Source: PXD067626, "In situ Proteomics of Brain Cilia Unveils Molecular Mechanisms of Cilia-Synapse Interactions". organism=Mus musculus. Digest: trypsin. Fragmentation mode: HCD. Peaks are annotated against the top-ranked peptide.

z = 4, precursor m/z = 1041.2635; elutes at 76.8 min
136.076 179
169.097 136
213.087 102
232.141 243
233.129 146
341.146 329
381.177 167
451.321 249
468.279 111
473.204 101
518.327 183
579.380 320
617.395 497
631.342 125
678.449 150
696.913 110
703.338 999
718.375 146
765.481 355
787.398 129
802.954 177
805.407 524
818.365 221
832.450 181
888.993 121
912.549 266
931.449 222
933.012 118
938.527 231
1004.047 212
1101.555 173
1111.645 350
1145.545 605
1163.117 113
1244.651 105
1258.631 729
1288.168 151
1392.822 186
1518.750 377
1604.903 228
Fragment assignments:
immonium Y	136.076
y2	232.141
internal PEN	341.146
b2	518.327
b3	617.395
y7	703.338
y8	818.365
b13 2+	832.450
b14 2+	888.993
y9	931.449
b15 2+	938.527
b16 2+	1004.047
y11	1101.555
Top hit: [+304.2071]-NVVPIC[+57.0215]QPSAGVHIVMPGYYSPENM[+15.9949]GLLDPATSDGR, 80% or [+304.2071]-NVVPIC[+57.0215]QPSAGVHIVM[+15.9949]PGYYSPENMGLLDPATSDGR, 10%
Localization is not certain.
Organism: Mus musculus